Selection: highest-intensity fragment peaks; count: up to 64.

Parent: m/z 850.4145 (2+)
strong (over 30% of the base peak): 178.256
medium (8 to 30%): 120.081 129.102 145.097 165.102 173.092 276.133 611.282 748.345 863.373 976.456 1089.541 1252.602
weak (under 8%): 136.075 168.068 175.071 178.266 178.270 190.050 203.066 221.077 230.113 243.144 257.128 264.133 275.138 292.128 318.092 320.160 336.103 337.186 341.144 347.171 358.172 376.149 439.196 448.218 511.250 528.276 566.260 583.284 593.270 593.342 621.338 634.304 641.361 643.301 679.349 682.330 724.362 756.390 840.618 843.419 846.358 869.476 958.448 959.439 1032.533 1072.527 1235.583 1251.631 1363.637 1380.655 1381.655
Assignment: TAFQYIIDNKGIDSD (firm, 99%)
Theoretical neutral mass: 1698.8101 Da; Precursor error: +2.6 ppm; Matched intensity: 55%; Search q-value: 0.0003; Protein match: Cathepsin S (CTSS, P25774); Protein positions: 187-201; Taxon: Homo sapiens; Residues whose order the peaks leave open: T1-A2, K10-G11, S14-D15
Ions assigned:
221.077  y2 +SD
336.103  y3 +D
634.304  y6 +KGI
748.345  y7 +N
863.373  y8 +D
976.456  y9 +I
1089.541  y10 +I
1252.602  y11 +Y
1380.655  y12 +Q
173.092  b2 +TA
320.160  b3 +F
448.218  b4 +Q
611.282  b5 +Y
724.362  b6 +I
1251.631  b11
203.066  y2-H2O
318.092  y3-H2O
958.448  y9-H2O
1235.583  y11-NH3
1363.637  y12-NH3
593.270  b5-H2O
145.097  a2
583.284  a5
243.144  int(NK)
264.133  int(QY-CO)
276.133  int(FQ)
292.128  int(QY)
347.171  int(AFQ)
358.172  int(DNK)
439.196  int(FQY)
120.081  imm. F
136.075  imm. Y
1381.655  y12 M+1

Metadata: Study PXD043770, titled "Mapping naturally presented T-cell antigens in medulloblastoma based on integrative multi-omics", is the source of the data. Species: Homo sapiens. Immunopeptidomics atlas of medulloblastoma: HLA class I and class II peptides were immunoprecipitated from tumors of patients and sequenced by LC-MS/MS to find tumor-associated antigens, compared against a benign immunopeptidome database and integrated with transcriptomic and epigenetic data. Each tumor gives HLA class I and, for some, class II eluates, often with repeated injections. The sample: material: brain tumor tissue; clinical group: medulloblastoma; extract: HLA class II immunoprecipitation (Tü39 and L243). Undigested sample; no protease applied. The mass spectrometer used was Orbitrap Fusion Lumos, with HCD as the fragmentation method.